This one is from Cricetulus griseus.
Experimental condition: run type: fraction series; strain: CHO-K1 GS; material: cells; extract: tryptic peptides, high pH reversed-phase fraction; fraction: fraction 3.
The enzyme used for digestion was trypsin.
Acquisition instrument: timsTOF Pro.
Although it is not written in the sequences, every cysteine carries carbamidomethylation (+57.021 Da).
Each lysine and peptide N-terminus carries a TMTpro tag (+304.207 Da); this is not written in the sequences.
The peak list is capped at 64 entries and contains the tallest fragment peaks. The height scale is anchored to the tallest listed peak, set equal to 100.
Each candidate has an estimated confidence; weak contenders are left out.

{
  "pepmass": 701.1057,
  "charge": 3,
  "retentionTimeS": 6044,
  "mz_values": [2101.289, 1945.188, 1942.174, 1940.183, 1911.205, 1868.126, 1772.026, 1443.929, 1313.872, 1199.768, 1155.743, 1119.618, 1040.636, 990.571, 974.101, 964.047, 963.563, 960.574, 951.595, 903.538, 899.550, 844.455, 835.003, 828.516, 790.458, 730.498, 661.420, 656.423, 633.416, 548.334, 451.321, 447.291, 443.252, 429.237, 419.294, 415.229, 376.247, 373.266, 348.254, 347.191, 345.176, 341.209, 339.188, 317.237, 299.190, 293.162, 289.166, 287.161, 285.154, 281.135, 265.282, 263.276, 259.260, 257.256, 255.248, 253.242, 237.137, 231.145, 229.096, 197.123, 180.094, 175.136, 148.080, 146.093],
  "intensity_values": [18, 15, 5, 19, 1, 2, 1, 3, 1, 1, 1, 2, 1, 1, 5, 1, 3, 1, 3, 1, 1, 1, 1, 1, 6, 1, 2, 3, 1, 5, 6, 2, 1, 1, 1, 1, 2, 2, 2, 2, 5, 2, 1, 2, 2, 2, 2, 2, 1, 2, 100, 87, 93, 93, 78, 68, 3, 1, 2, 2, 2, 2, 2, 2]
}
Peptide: AATLELSEVKK
Estimated confidence: very likely
Alternative assignments: none close
Molecular formula: C76[13C]21H168N16[15N]6O27
Monoisotopic mass: 2100.2976 Da
Precursor mass error: -1.1 ppm
Bond coverage: 9 of 10
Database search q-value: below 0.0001
Interpreted peaks: {"precursor": 2101.289, "y1": 451.321, "b5": 790.458, "b3": 548.334, "y6^2": 656.423, "b1": 376.247, "b2": 447.291, "a1": 348.254, "b4": 661.420, "b8": 1119.618, "b6": 903.538, "a2": 419.294, "b7": 990.571}